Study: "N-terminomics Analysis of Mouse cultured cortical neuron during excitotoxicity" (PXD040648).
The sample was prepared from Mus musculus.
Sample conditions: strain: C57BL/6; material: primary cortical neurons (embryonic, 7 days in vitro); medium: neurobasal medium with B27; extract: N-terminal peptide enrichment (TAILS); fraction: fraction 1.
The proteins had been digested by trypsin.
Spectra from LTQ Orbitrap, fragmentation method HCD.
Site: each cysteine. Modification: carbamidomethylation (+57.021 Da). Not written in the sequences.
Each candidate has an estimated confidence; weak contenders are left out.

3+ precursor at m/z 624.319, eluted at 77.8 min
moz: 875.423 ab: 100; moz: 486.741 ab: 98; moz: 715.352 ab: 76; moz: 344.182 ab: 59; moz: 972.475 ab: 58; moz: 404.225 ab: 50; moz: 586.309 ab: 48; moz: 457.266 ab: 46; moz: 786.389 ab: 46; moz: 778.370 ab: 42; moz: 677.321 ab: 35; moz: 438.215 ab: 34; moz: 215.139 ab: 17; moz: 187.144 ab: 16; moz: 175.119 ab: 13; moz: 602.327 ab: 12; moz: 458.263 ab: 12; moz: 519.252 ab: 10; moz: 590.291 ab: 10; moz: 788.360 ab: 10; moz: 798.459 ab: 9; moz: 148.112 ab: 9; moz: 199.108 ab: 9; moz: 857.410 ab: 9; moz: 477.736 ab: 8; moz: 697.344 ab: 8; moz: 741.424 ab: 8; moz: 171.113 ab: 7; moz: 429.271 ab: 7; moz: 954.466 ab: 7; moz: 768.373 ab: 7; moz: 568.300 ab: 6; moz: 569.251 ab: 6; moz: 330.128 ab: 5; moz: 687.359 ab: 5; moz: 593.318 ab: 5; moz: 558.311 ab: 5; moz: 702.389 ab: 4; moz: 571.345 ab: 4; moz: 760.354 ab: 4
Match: (+28.03)-SVELEEALPPTSADGTAR
Reliability: fairly confident
Bonds covered: 14 of 17
Protein: H1.10 linker histone (H1f10, A0A991ENW0)
Species: Mus musculus
Measured neutral mass: 1869.935 Da
Explained peaks: y9 (875.423), y10++ (486.741), b6 (715.352), b3 (344.182), y10 (972.475), y4 (404.225), b5 (586.309), b4 (457.266), b7 (786.389), y8 (778.370), y7 (677.321), y9++ (438.215), b2 (215.139), a2 (187.144), y1 (175.119), y5 (519.252), y6 (590.291), internal-PT (199.108), y9-H2O (857.410), y10-H2O++ (477.736), b6-H2O (697.344), internal-PT-CO (171.113), a4 (429.271), y10-H2O (954.466), b7-H2O (768.373), b5-H2O (568.300), internal-EEA (330.128), a6 (687.359), a5 (558.311), y8-H2O (760.354)